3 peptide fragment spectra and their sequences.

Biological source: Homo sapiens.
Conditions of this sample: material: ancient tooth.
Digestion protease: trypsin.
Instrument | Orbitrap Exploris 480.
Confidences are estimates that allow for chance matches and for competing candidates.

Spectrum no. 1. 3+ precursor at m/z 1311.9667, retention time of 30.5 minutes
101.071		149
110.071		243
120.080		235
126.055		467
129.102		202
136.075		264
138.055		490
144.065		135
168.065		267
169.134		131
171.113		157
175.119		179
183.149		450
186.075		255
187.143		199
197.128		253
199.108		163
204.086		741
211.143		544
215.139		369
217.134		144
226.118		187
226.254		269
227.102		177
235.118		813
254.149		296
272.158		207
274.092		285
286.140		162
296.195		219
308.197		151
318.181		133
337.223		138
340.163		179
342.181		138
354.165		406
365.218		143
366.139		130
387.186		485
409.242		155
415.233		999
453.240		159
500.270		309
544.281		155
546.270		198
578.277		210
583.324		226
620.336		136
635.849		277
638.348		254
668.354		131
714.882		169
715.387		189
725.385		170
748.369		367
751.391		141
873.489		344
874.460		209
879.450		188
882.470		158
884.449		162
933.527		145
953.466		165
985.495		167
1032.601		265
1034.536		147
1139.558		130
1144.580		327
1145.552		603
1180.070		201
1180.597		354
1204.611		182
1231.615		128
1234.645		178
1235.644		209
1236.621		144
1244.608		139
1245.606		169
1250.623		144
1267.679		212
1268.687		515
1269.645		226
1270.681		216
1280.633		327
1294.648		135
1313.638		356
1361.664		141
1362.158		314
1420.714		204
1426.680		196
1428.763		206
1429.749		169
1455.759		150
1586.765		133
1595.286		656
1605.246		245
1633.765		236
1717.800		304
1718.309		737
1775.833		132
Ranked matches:
  ITGLDPAGPNFEYAEAPSRLSPDDADFVDVLHTFTR: probable
Mods: none; Intensity explained: 29%; Bonds covered: 13 of 35
Fragment matches: y31^2+i at 1718.309, internal TGLD at 387.186, b2 at 215.139, y7 at 873.489, y20^2 at 1144.580, y24^2+i at 1362.158, b5 at 500.270, y31^2 at 1717.800, b3-H2O at 254.149, immonium Y at 136.075, b2-H2O at 197.128, y28^2 at 1605.246, immonium H at 110.071, y29^2 at 1633.765, immonium F at 120.080, y10+i at 1235.644, b3 at 272.158, y12 at 1420.714, y21^2 at 1180.070, a2 at 187.143, internal PAG at 226.118, internal AGPN at 340.163, y1 at 175.119, y10 at 1234.645, b8 at 725.385, internal GLD at 286.140, y24^2 at 1361.664, y22^2 at 1244.608, b7 at 668.354

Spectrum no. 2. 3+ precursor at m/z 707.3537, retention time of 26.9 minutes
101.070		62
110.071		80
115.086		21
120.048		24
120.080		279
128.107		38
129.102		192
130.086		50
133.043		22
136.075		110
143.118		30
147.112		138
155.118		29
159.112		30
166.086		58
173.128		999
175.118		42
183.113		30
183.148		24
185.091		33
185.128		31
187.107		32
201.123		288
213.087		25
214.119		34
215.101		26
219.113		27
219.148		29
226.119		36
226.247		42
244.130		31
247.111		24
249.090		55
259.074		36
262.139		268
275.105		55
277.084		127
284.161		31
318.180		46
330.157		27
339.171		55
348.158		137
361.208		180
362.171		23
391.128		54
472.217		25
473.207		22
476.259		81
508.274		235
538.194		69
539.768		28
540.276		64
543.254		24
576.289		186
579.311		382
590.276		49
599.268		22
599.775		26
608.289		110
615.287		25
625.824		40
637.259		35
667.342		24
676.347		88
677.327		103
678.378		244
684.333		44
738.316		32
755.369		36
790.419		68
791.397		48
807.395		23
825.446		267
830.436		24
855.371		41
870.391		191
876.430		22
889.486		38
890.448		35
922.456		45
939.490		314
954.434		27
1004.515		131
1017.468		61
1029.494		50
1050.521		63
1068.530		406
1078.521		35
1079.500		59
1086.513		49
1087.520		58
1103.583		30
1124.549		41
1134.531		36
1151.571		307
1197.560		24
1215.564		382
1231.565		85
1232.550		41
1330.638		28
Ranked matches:
  RLSPDDADFVDVLHTYTR: secure
Mods: none; Intensity explained: 16%; Bonds covered: 10 of 17
Fragment matches: immonium F at 120.080, b8 at 870.391, y8 at 1004.515, immonium Y at 136.075, y5 at 677.327, b11 at 1231.565, immonium H at 110.071, y6 at 790.419, y4 at 540.276, b9 at 1017.468, y5^2 at 339.171, b6 at 684.333, y1 at 175.118, y10^2 at 625.824, y7 at 889.486, b7 at 755.369, y9 at 1103.583, b12 at 1330.638
Probable second peptide in the scan: TVM[+15.9949]ENFVAFVDK, 2+, precursor 708.34. Ions: y1 at 147.112, b2 at 201.123, y2 at 262.139, b3 at 348.158, y3 at 361.208, y4 at 508.274, y5 at 579.311, y6 at 678.378, b6 at 738.316, y7 at 825.446, y8 at 939.490, y9 at 1068.530, y10 at 1215.564

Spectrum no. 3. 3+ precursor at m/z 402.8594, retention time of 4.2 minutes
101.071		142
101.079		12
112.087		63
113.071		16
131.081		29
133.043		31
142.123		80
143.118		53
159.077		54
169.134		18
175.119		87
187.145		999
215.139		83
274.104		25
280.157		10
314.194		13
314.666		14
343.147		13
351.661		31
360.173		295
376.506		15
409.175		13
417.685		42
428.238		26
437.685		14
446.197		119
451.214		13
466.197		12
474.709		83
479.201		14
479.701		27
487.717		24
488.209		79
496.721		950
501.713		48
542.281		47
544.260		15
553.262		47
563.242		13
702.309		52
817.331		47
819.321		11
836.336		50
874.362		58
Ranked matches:
  TITGDC[+57.0215]NNRR: secure
Mods: carbamidomethylation on C6; Intensity explained: 84%; Bonds covered: 7 of 9
Fragment matches: a2 at 187.145, y8^2 at 496.721, y5^2 at 360.173, y7^2 at 446.197, y1 at 175.119, b2 at 215.139, y8-NH3^2 at 488.209, immonium R-NH3 at 112.087, y7-NH3 at 874.362, internal TG at 159.077, y5-NH3 at 702.309, y6-NH3 at 817.331, y4-NH3 at 542.281, y9^2 at 553.262, y6^2 at 417.685, immonium C(cam) at 133.043, y5-NH3^2 at 351.661, internal TG-CO at 131.081, y3-NH3 at 428.238, internal TGD at 274.104, y8-H2O^2 at 487.717, y9-H2O^2 at 544.260, y7-NH3^2 at 437.685, y6-NH3^2 at 409.175, y2-NH3 at 314.194, y4^2 at 280.157